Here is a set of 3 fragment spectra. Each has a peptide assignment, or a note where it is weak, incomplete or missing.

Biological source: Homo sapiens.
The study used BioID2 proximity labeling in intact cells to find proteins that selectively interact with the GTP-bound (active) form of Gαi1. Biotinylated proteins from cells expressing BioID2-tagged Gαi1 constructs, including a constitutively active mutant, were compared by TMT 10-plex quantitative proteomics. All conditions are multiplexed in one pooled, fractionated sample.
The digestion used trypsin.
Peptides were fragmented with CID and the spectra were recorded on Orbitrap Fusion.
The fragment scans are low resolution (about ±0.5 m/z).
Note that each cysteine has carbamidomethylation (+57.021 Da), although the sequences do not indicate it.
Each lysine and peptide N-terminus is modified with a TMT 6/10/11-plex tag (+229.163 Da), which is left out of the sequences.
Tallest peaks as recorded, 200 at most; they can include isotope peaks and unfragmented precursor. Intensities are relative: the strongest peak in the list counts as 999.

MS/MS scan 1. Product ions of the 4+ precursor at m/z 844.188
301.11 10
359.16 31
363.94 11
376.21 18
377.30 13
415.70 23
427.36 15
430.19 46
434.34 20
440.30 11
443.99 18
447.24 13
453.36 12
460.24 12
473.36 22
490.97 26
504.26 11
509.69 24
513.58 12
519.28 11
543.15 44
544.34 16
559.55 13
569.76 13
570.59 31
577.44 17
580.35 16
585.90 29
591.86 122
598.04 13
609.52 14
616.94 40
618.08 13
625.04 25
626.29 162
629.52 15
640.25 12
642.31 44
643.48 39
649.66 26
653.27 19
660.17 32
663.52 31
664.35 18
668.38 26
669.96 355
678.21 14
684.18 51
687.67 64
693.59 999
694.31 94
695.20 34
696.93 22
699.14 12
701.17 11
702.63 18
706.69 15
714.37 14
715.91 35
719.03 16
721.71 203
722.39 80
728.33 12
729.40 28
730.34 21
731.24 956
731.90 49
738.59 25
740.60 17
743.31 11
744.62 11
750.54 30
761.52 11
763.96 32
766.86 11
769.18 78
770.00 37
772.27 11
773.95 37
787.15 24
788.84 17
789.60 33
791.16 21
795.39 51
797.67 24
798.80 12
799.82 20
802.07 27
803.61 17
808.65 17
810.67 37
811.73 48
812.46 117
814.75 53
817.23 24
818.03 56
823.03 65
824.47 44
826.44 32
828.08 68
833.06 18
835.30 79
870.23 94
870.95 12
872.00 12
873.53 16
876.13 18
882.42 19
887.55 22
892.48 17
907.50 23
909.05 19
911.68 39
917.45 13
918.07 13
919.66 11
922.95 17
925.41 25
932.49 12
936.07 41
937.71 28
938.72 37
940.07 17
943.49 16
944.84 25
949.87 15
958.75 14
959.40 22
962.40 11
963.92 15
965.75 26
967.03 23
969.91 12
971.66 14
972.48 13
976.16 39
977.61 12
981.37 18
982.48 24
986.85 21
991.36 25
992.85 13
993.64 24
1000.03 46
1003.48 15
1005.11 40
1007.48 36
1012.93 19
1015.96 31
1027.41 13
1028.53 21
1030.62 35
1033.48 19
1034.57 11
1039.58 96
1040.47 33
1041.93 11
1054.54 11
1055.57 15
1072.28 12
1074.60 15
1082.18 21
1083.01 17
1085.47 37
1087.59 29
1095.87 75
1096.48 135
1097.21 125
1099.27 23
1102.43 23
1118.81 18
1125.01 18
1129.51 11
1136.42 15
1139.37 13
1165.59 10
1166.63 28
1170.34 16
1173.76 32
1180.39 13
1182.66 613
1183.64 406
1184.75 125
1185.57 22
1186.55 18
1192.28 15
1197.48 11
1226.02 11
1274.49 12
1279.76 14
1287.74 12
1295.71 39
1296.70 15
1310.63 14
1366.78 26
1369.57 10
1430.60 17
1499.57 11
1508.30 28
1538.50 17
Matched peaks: 359.16 (y3), 430.19 (y4), 642.31 (y6), 729.40 (y7), 1028.53 (y10), 1085.47 (y11), 1182.66 (y12), 591.86 (y12²⁺), 1295.71 (y13), 1366.78 (y14), 818.03 (y16²⁺), 812.46 (b11²⁺), 870.23 (b12²⁺), 669.96 (b14³⁺), 1039.58 (b15²⁺), 693.59 (b15³⁺), 1096.48 (b16²⁺), 731.24 (b16³⁺), 789.60 (a3), 1183.64 (y12 M+1), 1296.70 (y13 M+1)
Sequence: KETGFVESAESDHMAIPGGNQSVLAPSR isolated at M+1 (99%)
Intensity explained: 48%
Protein's organism: Homo sapiens

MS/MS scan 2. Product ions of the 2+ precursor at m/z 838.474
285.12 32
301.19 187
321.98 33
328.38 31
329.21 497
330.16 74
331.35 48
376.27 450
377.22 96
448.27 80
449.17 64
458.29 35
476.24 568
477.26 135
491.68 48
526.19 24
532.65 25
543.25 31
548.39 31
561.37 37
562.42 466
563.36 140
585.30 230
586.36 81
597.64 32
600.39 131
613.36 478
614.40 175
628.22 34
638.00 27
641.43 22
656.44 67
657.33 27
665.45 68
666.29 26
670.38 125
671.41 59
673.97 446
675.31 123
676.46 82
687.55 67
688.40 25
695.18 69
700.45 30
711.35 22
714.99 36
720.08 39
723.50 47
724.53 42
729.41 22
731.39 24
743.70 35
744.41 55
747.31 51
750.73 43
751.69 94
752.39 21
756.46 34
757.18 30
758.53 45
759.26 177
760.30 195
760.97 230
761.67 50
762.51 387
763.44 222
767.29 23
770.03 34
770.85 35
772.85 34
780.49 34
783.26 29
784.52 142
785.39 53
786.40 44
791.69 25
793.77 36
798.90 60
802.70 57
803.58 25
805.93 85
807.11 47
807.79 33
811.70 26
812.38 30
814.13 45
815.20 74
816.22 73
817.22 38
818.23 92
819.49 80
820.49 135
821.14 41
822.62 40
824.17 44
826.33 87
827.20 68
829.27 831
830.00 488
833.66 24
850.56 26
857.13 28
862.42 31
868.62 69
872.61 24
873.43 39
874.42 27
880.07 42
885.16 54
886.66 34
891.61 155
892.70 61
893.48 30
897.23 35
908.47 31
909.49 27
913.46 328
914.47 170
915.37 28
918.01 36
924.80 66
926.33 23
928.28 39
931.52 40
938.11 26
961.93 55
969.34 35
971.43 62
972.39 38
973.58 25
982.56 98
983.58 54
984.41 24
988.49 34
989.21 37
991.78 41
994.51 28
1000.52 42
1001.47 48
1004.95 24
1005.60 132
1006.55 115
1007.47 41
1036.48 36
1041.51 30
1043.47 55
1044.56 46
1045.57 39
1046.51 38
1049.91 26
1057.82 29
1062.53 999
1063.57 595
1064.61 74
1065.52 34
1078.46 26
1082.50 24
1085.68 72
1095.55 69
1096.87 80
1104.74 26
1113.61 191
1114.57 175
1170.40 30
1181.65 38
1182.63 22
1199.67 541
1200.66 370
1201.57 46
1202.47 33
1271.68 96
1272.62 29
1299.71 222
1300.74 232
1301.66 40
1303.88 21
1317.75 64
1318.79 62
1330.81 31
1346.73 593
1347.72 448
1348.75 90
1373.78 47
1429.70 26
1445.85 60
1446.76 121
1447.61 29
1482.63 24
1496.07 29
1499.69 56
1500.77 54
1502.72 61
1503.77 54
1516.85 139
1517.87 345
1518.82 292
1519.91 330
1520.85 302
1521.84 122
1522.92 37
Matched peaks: 376.27 (y1), 562.42 (y2), 675.31 (y3), 762.51 (y4), 891.61 (y5), 1005.60 (y6), 1062.53 (y7), 1199.67 (y8), 600.39 (y8²⁺), 1346.73 (y9), 673.97 (y9²⁺), 329.21 (b1), 476.24 (b2), 613.36 (b3), 670.38 (b4), 784.52 (b5), 913.46 (b6), 1000.52 (b7), 1113.61 (b8), 1299.71 (b9), 744.41 (y4-H2O), 988.49 (y6-NH3), 1181.65 (y8-H2O), 458.29 (b2-H2O), 982.56 (b7-H2O), 1095.55 (b8-H2O), 301.19 (a1), 448.27 (a2), 585.30 (a3), 1271.68 (a9), 829.27 (p-H2O²⁺), 377.22 (y1 M+1), 477.26 (b2 M+1), 563.36 (y2 M+1), 614.40 (b3 M+1), 671.41 (b4 M+1), 763.44 (y4 M+1), 785.39 (b5 M+1), 892.70 (y5 M+1), 914.47 (b6 M+1), 983.58 (b7-H2O M+1), 1063.57 (y7 M+1), 1200.66 (y8 M+1), 1347.72 (y9 M+1)
Sequence: VFHGNESLWK isolated at M+1 (99%)
Intensity explained: 55%
Protein's organism: Homo sapiens

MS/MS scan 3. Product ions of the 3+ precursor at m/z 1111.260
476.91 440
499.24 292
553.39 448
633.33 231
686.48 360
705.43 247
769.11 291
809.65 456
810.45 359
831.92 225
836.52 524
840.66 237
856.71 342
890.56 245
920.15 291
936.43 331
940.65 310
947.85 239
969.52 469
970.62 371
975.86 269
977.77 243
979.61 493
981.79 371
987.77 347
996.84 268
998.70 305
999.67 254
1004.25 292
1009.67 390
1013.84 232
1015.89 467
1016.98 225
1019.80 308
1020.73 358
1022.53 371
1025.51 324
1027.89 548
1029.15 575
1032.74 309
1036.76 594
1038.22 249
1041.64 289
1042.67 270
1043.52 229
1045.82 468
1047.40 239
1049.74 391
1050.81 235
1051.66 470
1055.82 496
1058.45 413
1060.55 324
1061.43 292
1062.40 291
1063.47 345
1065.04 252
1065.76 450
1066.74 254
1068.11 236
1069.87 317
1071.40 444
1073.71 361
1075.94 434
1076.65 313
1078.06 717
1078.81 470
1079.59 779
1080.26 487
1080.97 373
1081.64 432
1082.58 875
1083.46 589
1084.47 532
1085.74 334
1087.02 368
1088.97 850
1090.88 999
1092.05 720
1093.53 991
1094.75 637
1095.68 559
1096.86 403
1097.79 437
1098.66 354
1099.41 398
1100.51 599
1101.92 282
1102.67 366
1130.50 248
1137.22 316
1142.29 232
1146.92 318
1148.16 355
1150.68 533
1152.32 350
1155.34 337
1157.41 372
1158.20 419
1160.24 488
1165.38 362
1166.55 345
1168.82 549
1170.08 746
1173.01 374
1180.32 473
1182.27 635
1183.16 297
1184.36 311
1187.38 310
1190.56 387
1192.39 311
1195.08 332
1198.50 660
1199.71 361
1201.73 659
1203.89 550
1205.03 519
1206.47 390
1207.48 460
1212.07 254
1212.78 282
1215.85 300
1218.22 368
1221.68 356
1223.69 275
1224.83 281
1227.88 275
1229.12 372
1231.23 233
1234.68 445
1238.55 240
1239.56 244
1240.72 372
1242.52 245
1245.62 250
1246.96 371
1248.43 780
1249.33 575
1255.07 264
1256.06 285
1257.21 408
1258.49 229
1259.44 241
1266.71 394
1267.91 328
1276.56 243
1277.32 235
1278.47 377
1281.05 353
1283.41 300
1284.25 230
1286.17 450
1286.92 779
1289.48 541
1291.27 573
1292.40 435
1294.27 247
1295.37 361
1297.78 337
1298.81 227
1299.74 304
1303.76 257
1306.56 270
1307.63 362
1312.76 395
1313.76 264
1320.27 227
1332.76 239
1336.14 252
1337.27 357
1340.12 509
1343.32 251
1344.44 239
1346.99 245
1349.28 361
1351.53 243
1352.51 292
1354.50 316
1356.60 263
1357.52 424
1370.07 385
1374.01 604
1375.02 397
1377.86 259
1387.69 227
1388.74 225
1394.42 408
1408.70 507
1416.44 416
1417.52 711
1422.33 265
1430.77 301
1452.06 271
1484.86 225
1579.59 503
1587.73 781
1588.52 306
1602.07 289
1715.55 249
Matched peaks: no ion series assigned
Sequence: no peptide assigned